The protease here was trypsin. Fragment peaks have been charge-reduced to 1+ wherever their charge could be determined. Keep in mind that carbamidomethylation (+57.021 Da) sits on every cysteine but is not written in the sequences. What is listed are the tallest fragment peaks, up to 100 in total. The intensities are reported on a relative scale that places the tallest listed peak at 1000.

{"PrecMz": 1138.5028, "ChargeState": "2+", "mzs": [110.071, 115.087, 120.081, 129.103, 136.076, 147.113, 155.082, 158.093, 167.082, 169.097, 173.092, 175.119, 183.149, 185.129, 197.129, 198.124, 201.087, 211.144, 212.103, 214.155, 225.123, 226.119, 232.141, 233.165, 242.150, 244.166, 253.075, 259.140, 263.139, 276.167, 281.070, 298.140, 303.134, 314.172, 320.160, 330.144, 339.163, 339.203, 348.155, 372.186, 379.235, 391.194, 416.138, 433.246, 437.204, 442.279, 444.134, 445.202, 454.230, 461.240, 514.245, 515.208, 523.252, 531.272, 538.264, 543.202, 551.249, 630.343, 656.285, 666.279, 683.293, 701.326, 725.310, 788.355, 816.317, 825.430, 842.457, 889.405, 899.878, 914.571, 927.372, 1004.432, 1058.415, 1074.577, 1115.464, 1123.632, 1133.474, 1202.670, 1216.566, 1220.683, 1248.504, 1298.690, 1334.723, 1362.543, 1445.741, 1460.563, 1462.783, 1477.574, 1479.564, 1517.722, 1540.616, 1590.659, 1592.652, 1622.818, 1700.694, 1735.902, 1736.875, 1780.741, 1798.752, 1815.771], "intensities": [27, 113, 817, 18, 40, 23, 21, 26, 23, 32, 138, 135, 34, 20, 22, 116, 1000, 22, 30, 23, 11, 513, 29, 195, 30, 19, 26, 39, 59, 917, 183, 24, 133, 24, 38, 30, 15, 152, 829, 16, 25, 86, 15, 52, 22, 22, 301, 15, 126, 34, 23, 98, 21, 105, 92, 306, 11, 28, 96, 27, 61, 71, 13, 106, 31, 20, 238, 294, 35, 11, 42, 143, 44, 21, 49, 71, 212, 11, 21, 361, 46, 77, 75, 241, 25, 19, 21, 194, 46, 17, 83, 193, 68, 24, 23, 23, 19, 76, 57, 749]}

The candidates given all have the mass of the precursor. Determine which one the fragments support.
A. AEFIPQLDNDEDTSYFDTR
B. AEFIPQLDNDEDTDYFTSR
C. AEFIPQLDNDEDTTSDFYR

Select A (AEFIPQLDNDEDTSYFDTR). Matched b and y ions stand at 17 for A, 13 for B and 13 for C.

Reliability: firm
Fragment assignments: 120.081 = imm(F); 136.076 = imm(Y); 158.093 = y1-NH3; 173.092 = a2; 175.119 = y1; 183.149 = int. IP-CO; 198.124 = int. PQ-CO; 201.087 = b2; 211.144 = int. IP; 214.155 = int. QL-CO; 226.119 = int. PQ; 242.150 = int. QL; 259.140 = y2-NH3; 276.167 = y2; 320.160 = a3; 330.144 = b3-H2O; 339.203 = int. IPQ; 348.155 = b3; 391.194 = y3; 433.246 = a4; 454.230 = int. PQLD; 461.240 = b4; 538.264 = y4; 701.326 = y5; 788.355 = y6; 889.405 = y7; 899.878 = y15-NH3^2+; 1004.432 = y8; 1115.464 = y9-H2O; 1133.474 = y9; 1248.504 = y10; 1362.543 = y11; 1477.574 = y12; 1590.659 = y13; 1700.694 = y14-H2O; 1798.752 = y15-NH3; 1815.771 = y15